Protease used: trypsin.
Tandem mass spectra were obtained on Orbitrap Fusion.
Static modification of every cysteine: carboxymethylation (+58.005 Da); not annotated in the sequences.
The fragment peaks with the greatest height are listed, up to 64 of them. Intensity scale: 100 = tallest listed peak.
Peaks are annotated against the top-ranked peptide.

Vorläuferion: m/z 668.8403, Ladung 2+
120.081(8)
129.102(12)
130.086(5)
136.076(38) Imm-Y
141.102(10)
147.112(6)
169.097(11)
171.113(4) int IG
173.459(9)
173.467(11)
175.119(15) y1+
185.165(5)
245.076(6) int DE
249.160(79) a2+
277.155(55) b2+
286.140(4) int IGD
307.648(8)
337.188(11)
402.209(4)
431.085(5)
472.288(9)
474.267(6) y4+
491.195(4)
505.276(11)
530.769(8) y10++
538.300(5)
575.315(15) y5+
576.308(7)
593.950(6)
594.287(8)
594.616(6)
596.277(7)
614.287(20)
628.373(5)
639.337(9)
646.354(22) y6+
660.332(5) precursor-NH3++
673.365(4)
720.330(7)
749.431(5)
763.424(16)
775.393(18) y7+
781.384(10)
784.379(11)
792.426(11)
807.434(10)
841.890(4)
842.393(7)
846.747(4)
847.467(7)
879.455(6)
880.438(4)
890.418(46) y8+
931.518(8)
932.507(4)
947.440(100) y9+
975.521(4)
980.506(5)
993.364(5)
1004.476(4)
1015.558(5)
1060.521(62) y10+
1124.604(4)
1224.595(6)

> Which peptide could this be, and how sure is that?
#1 LYIGDEATALDR	0.99

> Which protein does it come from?
Dual specificity phosphatase 29 (DUSP29, P0C596), residues 62 to 73 (other genes whose proteins hold it: 1).

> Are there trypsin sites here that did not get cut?
Zero.

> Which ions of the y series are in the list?
y1, y4, y5, y6, y7, y8, y9 and y10.

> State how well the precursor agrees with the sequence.
Calculated m/z 668.8408 implies an error of -0.7 ppm.